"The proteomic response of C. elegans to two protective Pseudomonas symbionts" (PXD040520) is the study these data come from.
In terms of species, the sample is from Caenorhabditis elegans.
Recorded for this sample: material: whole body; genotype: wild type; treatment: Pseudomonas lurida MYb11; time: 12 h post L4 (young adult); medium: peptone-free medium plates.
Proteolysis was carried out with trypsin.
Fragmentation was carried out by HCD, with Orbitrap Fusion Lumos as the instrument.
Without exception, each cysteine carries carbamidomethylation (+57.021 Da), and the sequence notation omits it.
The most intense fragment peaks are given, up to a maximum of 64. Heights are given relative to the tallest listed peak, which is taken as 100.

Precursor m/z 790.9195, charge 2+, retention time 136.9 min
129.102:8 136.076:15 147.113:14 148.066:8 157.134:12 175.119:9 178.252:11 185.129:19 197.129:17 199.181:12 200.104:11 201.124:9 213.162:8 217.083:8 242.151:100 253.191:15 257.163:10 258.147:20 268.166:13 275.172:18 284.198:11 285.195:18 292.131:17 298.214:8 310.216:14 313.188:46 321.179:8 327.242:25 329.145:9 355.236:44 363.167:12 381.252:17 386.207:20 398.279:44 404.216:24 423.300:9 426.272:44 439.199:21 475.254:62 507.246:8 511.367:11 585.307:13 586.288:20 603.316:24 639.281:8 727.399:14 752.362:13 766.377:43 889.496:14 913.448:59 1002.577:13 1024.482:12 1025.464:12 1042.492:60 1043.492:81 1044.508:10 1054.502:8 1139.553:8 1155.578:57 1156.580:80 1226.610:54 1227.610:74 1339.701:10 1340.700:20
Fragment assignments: 147.113: y1 +K, 275.172: y2 +Q, 404.216: y3 +E, 475.254: y4 +A, 603.316: y5 +Q, 766.377: y6 +Y, 913.448: y7 +F, 1042.492: y8 +E, 1155.578: y9 +L, 1226.610: y10 +A, 1339.701: y11 +L, 242.151: b3 +AGL, 355.236: b4 +L, 426.272: b5 +A, 129.102: y1-H2O, 257.163: y2-H2O, 258.147: y2-NH3, 386.207: y3-H2O, 585.307: y5-H2O, 586.288: y5-NH3, 1024.482: y8-H2O, 1025.464: y8-NH3, 327.242: a4, 398.279: a5, 157.134: int LA-CO, 185.129: int LA, 200.104: int QA, 284.198: int GLL, 292.131: int YQ, 298.214: int LLA, 329.145: int QAE, 363.167: int YQA, 439.199: int FYQ, 136.076: imm. Y, 1156.580: y9 13C, 1227.610: y10 13C
Hits:
  AGLLALEFYQAEQK | 0.99
Modifications: none; Elemental formula: C73H113N17O22; Calculated monoisotopic mass: 1579.8246 Da; Precursor error: -0.1 ppm; Explained intensity: 72%; Bond coverage: 11 of 13; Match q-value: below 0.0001; Protein: Dipeptidyl peptidase 3 (dpt-1, G5ECW7); Location: 575-588; Protein's organism: Caenorhabditis elegans; Precursor neutral mass: 1579.824 Da; Residues the ladder does not order: A1-L3